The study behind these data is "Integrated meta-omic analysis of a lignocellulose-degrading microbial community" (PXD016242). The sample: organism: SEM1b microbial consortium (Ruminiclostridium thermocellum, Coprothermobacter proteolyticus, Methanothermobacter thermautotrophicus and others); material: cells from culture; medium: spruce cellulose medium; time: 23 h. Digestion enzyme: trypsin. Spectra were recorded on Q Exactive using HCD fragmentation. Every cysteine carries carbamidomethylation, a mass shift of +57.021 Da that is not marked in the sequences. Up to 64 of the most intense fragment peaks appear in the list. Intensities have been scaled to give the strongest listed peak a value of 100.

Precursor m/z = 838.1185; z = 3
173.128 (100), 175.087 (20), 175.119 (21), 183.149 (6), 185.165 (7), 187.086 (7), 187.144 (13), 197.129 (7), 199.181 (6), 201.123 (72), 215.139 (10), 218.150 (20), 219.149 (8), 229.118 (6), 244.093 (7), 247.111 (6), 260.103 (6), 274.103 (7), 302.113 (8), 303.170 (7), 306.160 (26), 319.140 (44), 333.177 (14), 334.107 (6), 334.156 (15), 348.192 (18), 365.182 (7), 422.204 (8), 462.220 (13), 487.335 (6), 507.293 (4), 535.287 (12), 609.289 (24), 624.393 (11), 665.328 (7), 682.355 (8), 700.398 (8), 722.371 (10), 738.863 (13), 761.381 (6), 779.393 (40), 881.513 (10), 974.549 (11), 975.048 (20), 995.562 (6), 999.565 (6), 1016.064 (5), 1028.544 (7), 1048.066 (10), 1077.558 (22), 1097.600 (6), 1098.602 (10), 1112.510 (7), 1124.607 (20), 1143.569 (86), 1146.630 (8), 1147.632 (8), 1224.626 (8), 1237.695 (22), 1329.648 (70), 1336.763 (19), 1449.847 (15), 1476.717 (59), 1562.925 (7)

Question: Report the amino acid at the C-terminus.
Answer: R, arginine.

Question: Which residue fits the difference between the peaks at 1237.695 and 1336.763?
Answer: gap=99.068; residue=valine (V); residue mass=99.068

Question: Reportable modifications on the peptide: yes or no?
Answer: Yes (oxidation on M5).

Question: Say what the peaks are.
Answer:
ion	m/z
y1 +R	175.119
y4 +ALK	487.335
y5 +H	624.393
y8 +ELE	995.562
y9 +E	1124.607
y10 +L	1237.695
y11 +V	1336.763
y12 +L	1449.847
y13 +I	1562.925
y16^2+ +GAA	881.513
y18^2+ +GE	974.549
y19^2+ +M(ox)	1048.066
y20^2+ +V	1097.600
b3 +NGF	319.140
y19-64^2+	1016.064
b3-17	302.113
y18^2+ iso1	975.048

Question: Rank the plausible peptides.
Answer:
- NGFVM(ox)GEGAAILVLEELEHALKR [99%]

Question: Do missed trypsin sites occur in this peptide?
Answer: 1; cleavage was missed after K22.